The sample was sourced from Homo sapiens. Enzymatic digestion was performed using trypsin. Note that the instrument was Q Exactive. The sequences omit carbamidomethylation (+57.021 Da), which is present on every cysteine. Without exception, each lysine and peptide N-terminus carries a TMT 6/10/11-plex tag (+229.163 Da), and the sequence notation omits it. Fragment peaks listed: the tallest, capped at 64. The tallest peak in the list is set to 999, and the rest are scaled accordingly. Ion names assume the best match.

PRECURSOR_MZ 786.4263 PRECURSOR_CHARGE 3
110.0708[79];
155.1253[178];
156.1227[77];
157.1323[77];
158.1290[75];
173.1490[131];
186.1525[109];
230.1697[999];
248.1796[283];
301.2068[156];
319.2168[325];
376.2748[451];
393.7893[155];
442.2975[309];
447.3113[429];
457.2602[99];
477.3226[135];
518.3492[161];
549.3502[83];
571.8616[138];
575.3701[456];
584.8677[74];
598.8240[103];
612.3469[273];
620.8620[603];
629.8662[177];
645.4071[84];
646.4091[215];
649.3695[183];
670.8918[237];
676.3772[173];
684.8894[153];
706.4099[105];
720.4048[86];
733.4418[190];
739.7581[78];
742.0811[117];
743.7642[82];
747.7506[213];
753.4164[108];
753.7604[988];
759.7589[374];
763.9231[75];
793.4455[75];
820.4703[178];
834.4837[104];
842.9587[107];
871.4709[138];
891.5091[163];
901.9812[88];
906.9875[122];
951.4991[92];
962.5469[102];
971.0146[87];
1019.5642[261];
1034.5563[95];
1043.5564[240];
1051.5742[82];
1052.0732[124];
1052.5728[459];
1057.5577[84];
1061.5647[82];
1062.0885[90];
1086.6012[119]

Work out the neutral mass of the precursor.
Using (m/z − 1.00728) × 3, the mass is 2356.257 Da.

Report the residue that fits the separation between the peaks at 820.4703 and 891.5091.
The step is 71.0388; alanine (A) has residue mass 71.0371 and matches it.

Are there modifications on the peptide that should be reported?
Yes, the peptide bears phosphorylation on S4.

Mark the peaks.
230.1697 [intact tag] | 753.7604 [precursor-H3PO4³⁺] | 620.8620 [b8-H3PO4²⁺] | 575.3701 [y4] | 376.2748 [y1] | 447.3113 [y2] | 442.2975 [b4-H3PO4²⁺] | 1019.5642 [y10] | 646.4091 [y5] | 733.4418 [y6] | 649.3695 [b9-H3PO4²⁺] | 820.4703 [y7] | 891.5091 [y8] | 518.3492 [y3] | 684.8894 [b10-H3PO4²⁺] | 871.4709 [b15-H3PO4²⁺] | 906.9875 [b16-H3PO4²⁺] | 842.9587 [b14-H3PO4²⁺] | 962.5469 [y9] | 720.4048 [b11-H3PO4²⁺] | 763.9231 [b12-H3PO4²⁺]

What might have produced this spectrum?
RKAS(ph)GGQDGAASSAGAAK
ID confidence: 99%
Alternatives: none

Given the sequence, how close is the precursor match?
The mass error is +4.3 ppm, as the calculated m/z is 786.4229.

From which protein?
Nucleolar pre-ribosomal-associated protein 1 (URB1, O60287), residues 6 to 23.

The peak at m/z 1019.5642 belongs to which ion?
The ion at m/z 1019.5642 is y10, corresponding to the last 10 residues (GAASSAGAAK), charge 1+.